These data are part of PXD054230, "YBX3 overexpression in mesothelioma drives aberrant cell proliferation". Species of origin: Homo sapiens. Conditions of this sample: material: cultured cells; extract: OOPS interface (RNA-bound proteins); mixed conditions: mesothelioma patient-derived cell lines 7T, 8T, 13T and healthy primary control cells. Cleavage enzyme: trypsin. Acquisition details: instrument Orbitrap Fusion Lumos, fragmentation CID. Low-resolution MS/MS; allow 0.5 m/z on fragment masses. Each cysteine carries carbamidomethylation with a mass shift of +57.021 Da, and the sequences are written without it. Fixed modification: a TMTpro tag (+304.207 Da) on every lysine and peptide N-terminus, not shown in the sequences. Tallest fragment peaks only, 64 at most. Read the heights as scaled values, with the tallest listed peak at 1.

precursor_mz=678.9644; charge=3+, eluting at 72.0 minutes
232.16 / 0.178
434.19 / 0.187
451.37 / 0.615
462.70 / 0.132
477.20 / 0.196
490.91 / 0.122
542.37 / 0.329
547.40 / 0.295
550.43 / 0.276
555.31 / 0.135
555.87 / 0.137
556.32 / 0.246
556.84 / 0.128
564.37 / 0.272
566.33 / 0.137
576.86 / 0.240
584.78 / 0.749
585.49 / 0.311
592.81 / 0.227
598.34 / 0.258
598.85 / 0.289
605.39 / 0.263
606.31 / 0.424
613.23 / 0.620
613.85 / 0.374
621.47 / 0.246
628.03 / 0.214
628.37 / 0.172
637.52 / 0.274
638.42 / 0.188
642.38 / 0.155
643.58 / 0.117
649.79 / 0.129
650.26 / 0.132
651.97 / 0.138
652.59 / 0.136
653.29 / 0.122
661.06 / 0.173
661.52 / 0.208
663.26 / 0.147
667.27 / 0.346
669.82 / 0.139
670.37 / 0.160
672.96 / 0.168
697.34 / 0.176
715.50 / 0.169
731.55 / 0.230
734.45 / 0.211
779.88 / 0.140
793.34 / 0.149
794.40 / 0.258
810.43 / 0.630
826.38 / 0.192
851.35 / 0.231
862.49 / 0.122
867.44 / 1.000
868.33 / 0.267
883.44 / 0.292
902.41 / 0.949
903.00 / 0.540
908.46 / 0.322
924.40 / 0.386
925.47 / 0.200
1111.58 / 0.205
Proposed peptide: M(+15.99)GGMEGPFGGGMENMGR (60%) / MGGM(+15.99)EGPFGGGMENMGR (35%)
Same sequence; the site is what is uncertain.
Protein match: Heterogeneous nuclear ribonucleoprotein M (HNRNPM, P52272) | Protein positions: 346-362 | Measured neutral mass: 2033.871 Da
Peak identities (first sequence):
* 902.41 = b15^2
* 606.31 = y5
* 908.46 = y9
* 883.44 = b6
* 564.37 = b8^2
* 605.39 = y12^2
* 794.40 = y7
* 621.47 = b10^2
* 576.86 = y11^2
* 851.35 = y8
* 592.81 = b9^2
* 477.20 = y4
* 826.38 = b5
* 232.16 = y2
* 697.34 = b4
* 715.50 = b12^2
* 779.88 = b13^2
* 669.82 = y13^2
* 566.33 = b3
* 649.79 = b11^2